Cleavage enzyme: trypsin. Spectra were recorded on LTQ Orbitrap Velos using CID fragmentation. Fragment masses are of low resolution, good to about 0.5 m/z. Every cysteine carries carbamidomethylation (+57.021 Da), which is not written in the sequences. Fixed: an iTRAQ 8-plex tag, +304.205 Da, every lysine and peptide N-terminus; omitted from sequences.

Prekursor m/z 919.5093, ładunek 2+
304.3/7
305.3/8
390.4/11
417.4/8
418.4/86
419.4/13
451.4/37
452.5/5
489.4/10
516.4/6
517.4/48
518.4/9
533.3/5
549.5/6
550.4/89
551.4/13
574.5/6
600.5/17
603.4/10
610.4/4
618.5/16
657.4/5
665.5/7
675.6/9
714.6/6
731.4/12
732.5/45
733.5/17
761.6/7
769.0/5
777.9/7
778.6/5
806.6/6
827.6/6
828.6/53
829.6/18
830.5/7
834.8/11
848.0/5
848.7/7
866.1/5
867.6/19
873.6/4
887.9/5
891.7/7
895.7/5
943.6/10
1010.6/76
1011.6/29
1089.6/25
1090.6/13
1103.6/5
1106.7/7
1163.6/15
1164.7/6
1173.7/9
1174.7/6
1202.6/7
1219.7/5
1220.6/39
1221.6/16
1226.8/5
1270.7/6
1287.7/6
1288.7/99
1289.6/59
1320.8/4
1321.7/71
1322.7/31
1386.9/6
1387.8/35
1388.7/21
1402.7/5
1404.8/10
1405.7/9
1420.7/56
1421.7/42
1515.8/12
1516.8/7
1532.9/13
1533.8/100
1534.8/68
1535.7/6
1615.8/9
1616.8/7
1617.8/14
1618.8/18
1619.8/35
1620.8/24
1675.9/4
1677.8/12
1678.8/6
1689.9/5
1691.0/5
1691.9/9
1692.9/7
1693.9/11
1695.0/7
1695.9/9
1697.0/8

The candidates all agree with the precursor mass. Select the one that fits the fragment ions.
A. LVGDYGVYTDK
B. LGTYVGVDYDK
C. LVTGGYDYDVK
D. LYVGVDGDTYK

C fits best. Series b and y, matched ions: 8 for A, 7 for B, 21 for C and 7 for D.

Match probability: 0.99
Fragment annotation: 1288.7 [b9]; 550.4 [y2]; 418.4 [b1]; 1010.6 [b7]; 1321.7 [y9]; 1289.6 [b9 isotope]; 1420.7 [y10]; 828.6 [y4]; 517.4 [b2]; 732.5 [b5]; 1421.7 [y10 isotope]; 1220.6 [y8]; 451.4 [y1]; 1387.8 [b10]; 1322.7 [y9 isotope]; 1011.6 [b7 isotope]; 1089.6 [y6-17]; 1388.7 [b10 isotope]; 867.6 [a6]; 829.6 [y4 isotope]; 600.5 [b3-18]; 733.5 [b5 isotope]; 618.5 [b3]; 1221.6 [y8 isotope]; 1163.6 [y7]; 551.4 [y2 isotope]; 419.4 [b1 isotope]; 1090.6 [y6-17 isotope]; 390.4 [a1]; 489.4 [a2]; 943.6 [y5]; 675.6 [b4]; 1173.7 [b8]; 518.4 [b2 isotope]; 665.5 [y3]; 1202.6 [y8-18]; 1106.7 [y6]; 1270.7 [b9-18]; 714.6 [b5-18]; 1164.7 [y7 isotope]; 1174.7 [b8 isotope]; 895.7 [b6]; 1402.7 [y10-18]; 452.5 [y1 isotope]; 657.4 [b4-18]